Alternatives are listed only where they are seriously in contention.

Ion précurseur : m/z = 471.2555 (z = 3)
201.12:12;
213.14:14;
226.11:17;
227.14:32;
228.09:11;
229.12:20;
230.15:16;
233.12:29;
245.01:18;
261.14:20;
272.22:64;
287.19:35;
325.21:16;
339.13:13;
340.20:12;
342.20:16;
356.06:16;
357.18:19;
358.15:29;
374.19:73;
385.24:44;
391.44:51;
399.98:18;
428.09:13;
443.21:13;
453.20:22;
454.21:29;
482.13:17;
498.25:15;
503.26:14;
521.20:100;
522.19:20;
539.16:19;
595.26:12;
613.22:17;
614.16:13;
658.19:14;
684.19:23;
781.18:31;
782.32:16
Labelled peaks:
b3: 272.22
b4: 385.24
b5: 498.25
y5: 539.16
b6: 613.22
Proposed sequence: TGLLIDPYFSGTK [90%]
Modified residues: none | Precursor mass error: +3.7 ppm | Matched intensity: 16% | Source protein: Glycerol kinase (glpK, P18157) | Order taken from the database: T1-L3, P7-Y8, F9-K13

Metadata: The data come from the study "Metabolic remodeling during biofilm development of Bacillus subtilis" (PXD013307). The sample material stems from Bacillus subtilis subsp. subtilis NCIB 3610 = ATCC 6051 = DSM 10. Recorded for this sample: strain: NCIB 3610; material: pellicle biofilm cells; time: 32 h. For digestion, trypsin was used. Frag. method: HCD. The fragment scans are low resolution (about ±0.5 m/z).